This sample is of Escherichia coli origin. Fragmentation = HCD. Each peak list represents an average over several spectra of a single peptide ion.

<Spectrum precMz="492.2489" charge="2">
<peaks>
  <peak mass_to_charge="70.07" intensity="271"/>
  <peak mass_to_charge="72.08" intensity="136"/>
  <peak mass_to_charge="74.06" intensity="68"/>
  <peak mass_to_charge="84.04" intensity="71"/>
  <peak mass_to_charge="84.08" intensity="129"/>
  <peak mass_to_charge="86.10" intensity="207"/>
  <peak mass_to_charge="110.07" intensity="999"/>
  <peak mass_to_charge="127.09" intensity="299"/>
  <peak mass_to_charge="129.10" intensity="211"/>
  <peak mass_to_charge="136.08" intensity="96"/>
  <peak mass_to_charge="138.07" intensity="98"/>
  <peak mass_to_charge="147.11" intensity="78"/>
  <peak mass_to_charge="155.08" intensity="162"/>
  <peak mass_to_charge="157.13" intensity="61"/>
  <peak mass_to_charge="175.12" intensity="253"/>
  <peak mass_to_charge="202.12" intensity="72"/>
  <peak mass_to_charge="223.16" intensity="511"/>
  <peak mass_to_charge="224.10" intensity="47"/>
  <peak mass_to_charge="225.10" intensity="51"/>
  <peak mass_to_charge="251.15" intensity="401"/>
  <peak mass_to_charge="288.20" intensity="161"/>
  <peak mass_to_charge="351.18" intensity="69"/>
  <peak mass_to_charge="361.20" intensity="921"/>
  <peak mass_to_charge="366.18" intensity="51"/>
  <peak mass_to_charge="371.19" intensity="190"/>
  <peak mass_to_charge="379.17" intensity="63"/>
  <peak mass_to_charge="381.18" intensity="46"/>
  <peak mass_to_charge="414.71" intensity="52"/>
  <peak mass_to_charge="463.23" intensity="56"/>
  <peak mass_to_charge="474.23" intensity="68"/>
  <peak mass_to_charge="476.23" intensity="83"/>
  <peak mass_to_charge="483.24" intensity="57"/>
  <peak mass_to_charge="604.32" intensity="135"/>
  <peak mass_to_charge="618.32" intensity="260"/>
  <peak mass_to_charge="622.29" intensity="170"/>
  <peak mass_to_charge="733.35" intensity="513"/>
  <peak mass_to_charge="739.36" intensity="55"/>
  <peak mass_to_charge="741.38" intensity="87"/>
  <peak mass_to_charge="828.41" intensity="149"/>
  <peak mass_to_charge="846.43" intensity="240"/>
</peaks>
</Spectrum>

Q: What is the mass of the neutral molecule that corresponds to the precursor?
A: A neutral mass of 982.483 Da follows from (m/z − 1.00728) × 2.

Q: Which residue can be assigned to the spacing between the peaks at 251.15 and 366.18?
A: Peak-to-peak difference 115.03; matches asparagine (N) with deamidation, residue mass 115.03.

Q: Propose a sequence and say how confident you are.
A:
1. HLN(+0.98)SGGELR (0.99)

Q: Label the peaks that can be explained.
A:
immonium E-H2O 84.04
immonium L/I 86.10
immonium H 110.07
y1+ 175.12
a2+ 223.16
b2+ 251.15
y2+ 288.20
b3+ 366.18
y8-H2O++ 414.71
precursor-H2O++ 483.24
y6+ 618.32
y7+ 733.35
y8+ 846.43